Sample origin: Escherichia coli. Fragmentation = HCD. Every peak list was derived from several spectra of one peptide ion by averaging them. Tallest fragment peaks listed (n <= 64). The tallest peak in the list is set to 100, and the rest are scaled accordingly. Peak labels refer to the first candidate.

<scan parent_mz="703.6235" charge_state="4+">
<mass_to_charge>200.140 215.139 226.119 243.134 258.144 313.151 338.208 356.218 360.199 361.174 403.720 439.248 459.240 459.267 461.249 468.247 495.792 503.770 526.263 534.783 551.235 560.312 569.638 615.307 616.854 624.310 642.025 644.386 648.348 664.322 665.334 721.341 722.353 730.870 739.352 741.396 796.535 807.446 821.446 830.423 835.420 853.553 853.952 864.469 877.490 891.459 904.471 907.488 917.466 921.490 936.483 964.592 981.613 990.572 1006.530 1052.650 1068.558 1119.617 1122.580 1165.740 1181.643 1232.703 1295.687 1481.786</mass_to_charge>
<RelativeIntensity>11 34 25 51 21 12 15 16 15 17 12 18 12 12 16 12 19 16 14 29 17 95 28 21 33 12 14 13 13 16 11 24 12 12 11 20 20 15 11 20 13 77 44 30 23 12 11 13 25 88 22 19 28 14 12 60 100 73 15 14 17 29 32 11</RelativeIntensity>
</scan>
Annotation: 313.151 is int(PQS); 361.174 is b7²⁺; 461.249 is y9²⁺; 526.263 is int(PQSVN); 534.783 is y10²⁺; 551.235 is int(PVC[+57.0215]GH); 569.638 is y16³⁺; 644.386 is y6; 648.348 is y12²⁺; 664.322 is int(PVC[+57.0215]GHL); 665.334 is int(PVC[+57.0215]GHL) M+1; 721.341 is b7; 722.353 is b7 M+1; 741.396 is y14²⁺; 807.446 is y7; 853.952 is y16²⁺; 864.469 is y8; 904.471 is y17²⁺; 921.490 is y9; 1068.558 is y10; 1181.643 is y11; 1295.687 is y12; 1481.786 is y14
Top candidate: AVPVC[+57.0215]GHLGLTPQSVNIFGGYKVQGRG (fairly confident)
Mods: carbamidomethylation on C5
Chemical formula: C125H199N37O35S
Protein: 3-methyl-2-oxobutanoate hydroxymethyltransferase (panB, P31057)
Location: 130-156
Protein's organism: Escherichia coli
Stretches of unproven order: A1-H7, L8-L10, P12-Q13, S14-V15, K22-G27